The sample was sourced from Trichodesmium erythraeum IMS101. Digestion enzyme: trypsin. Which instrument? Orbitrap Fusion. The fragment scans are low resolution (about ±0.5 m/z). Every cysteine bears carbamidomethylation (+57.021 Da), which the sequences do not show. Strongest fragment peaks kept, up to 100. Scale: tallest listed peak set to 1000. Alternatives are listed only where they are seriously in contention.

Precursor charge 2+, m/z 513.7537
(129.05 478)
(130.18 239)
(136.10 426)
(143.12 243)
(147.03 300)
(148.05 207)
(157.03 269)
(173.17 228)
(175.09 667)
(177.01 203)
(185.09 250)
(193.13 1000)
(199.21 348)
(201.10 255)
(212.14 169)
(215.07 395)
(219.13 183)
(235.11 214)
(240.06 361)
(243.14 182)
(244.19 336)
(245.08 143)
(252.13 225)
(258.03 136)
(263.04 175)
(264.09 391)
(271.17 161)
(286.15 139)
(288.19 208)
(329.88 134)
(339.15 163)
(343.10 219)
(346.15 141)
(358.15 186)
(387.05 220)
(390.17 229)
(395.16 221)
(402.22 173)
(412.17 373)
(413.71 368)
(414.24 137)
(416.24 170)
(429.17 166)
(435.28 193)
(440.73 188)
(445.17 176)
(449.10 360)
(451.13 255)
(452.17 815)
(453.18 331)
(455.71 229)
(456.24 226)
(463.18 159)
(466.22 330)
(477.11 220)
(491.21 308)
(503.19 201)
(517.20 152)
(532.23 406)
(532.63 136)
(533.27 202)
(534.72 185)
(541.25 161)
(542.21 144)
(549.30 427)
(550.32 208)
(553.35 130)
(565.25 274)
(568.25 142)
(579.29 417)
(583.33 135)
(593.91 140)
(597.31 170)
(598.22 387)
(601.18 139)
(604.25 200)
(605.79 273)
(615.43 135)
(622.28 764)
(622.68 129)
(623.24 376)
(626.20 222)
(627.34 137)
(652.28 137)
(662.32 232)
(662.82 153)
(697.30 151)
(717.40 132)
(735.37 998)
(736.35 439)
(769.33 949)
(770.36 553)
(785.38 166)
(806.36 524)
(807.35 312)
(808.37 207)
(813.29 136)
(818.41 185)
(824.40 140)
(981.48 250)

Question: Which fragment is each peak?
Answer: Y immonium 136.10 | y(1)-H2O 157.03 | y(1) 175.09 | b(2)-H2O 240.06 | b(2) 258.03 | b(3)-H2O 387.05 | y(3) 395.16 | b(4)-NH3 445.17 | y(8)++ 449.10 | y(4) 452.17 | y(4) 13C 453.18 | y(5) 565.25 | y(6) 622.28 | y(7) 769.33 | y(7) 13C 770.36

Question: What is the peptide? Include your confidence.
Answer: EQFGLGGYR
Estimated probability: 99%
Could also be: none

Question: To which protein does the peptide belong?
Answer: Filamentous haemagglutinin family outer membrane protein (Tery_3487, Q10YU7), residues 1450 to 1458.

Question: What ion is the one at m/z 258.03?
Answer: The m/z 258.03 peak is b(2), meaning the first 2 residues (EQ), charge 1+.